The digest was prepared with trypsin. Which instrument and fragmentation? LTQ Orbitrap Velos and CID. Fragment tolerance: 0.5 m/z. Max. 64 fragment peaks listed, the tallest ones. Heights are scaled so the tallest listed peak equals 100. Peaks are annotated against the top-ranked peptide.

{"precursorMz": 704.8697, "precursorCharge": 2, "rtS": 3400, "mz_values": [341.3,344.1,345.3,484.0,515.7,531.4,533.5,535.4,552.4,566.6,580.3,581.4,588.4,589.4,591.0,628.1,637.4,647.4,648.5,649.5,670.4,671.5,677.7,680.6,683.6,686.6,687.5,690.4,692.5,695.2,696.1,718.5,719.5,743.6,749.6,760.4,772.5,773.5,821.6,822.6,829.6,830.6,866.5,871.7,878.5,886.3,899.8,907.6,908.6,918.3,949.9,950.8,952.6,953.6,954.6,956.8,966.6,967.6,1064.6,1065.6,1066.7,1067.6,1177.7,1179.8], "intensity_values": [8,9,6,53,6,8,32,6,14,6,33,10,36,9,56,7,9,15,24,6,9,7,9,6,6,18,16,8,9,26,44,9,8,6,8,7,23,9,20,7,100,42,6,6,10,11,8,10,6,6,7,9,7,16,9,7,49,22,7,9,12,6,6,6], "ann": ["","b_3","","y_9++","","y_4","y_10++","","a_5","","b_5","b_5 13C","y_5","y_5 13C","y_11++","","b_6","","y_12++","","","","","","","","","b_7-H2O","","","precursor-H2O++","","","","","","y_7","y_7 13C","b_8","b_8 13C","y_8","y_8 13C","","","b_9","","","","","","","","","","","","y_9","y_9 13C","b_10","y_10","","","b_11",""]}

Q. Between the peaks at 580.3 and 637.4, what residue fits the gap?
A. The gap equals 57.1 and corresponds to glycine (G), which has a residue mass of 57.0.

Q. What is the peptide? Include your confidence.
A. IDDVHGALGWLGR 99%

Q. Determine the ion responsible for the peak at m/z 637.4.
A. The identity of the m/z 637.4 peak is b_6: the first 6 residues (IDDVHG), charge 1+.